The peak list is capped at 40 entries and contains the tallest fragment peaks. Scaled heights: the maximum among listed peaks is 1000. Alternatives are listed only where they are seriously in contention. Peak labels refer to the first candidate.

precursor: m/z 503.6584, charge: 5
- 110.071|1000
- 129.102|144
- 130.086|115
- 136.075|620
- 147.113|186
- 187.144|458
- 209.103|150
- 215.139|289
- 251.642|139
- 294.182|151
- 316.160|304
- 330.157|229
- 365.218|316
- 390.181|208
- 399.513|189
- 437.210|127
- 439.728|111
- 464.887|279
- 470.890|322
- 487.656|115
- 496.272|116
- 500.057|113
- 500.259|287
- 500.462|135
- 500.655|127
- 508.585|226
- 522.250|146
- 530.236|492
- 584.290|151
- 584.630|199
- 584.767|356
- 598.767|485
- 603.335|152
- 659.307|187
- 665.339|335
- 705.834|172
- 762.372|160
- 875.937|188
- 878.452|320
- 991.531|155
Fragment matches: y1+ +K (147.113), y2+ +F (294.182), y3+ +A (365.218), y4++ +H (251.642), y5+ +Y (665.339), y7+ +NV (878.452), y7++ (439.728), y8+ +L (991.531), y8++ (496.272), y10++ +TL (603.335), b4+ (522.250), b5+ +H (659.307), b5++ (330.157), b9++ (530.236), b10++ +H (598.767), b10+++ (399.513), b11+++ +L (437.210), b12++ +T (705.834), b12+++ (470.890), b13++ +L (762.372), b13+++ (508.585), b15++ +LN (875.937), b15+++ (584.290), y1-H2O+ (129.102), y1-NH3+ (130.086), p-H2O^5 (500.057), p-NH3^5 (500.259), internal LT-CO (187.144), internal AH (209.103), internal LT (215.139), imm(H) (110.071), imm(Y) (136.075), p-NH3^5 isotope (500.462), b15+++ isotope (584.630)
Candidate: M(+15.99)RFAHIDGDHLTLLNVYHAFK [99%]
Mods: oxidation on M1
Calculated mass: 2513.2638 Da
Precursor error: -3.2 ppm
Explained intensity: 86%
Species: Homo sapiens
Precursor neutral mass: 2513.256 Da
Order not shown by the fragments: M1-A4, I6-D9

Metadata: Sample origin: Homo sapiens. enzyme=trypsin. The fragmentation method was HCD.